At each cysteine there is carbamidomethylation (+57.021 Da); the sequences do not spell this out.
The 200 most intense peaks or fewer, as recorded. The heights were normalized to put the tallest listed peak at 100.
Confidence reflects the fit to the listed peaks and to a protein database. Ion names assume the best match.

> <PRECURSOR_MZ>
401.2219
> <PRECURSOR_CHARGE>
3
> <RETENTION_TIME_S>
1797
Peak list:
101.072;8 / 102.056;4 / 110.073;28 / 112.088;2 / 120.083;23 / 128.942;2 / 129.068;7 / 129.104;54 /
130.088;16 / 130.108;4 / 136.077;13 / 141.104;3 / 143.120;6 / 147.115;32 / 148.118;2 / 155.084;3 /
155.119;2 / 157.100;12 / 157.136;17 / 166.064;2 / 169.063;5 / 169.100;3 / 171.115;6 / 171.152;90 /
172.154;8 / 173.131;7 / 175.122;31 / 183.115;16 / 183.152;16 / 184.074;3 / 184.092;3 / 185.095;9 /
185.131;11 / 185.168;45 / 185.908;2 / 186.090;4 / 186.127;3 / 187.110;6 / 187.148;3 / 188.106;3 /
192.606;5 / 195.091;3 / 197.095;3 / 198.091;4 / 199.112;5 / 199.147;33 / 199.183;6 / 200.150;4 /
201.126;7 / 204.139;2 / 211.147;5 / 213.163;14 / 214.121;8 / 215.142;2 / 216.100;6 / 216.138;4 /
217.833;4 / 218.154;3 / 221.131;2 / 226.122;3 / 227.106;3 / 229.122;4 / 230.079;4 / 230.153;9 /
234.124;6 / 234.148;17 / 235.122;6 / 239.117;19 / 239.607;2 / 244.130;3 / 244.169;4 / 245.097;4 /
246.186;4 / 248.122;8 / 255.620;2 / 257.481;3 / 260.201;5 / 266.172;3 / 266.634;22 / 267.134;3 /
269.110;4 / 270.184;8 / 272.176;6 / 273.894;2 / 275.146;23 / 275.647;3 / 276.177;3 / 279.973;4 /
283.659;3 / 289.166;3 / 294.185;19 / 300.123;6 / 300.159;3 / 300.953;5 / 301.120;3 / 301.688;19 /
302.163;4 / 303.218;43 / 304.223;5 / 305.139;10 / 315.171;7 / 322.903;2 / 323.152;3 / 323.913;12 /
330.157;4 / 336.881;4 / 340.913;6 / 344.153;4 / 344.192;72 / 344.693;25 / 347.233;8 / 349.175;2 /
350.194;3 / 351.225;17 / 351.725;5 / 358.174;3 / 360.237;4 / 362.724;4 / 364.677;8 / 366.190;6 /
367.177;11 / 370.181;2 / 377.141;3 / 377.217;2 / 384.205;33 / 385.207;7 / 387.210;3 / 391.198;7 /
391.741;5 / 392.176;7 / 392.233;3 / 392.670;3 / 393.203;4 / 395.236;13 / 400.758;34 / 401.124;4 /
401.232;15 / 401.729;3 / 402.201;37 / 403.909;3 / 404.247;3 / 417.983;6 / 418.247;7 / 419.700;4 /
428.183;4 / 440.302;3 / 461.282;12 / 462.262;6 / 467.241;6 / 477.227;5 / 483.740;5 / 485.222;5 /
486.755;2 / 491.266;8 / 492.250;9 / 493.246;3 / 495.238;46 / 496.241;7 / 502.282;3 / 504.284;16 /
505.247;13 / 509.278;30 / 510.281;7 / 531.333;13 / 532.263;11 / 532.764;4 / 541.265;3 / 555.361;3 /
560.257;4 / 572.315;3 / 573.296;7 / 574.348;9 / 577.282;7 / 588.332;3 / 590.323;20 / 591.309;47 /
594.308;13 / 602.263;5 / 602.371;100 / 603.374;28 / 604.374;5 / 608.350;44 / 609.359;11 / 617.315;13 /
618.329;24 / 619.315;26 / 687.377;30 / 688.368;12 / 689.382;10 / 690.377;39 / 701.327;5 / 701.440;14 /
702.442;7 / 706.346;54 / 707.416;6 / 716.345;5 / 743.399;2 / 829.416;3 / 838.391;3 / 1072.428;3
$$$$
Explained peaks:
147.115,y1+
294.185,y2+
395.236,y3+
509.278,y4+
608.350,y5+
707.416,y6+
418.247,y7++
239.117,b2+
367.177,b3+
184.092,b3++
495.238,b4+
248.122,b4++
594.308,b5+
129.104,y1-H2O+
130.088,y1-NH3+
491.266,y4-H2O+
492.250,y4-NH3+
477.227,b4-H2O+
239.607,b4-NH3++
577.282,b5-NH3+
467.241,a4+
315.171,int(VNT)
358.174,int(TQQ)
101.072,immonium Q
110.073,immonium H
120.083,immonium F
130.108,y1-H2O+ isotope
148.118,y1+ isotope
496.241,b4+ isotope
510.281,y4+ isotope
609.359,y5+ isotope
Proposed sequence: HTQQVVNTFK - high, 99%
Mods: none; Monoisotopic mass: 1200.6251 Da; Mass error: +15.6 ppm; Bonds covered: 8 of 9; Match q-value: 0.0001; Order not shown by the fragments: H1-T2

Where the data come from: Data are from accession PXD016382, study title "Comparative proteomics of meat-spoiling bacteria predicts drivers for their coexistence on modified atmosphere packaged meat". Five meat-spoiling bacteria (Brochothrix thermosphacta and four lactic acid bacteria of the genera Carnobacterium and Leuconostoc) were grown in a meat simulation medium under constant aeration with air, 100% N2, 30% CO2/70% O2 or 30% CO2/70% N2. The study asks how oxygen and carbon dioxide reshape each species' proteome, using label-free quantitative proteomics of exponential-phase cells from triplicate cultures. The peptides come from proteins digested with trypsin. Fragmentation was carried out by HCD, with Q Exactive HF-X as the instrument.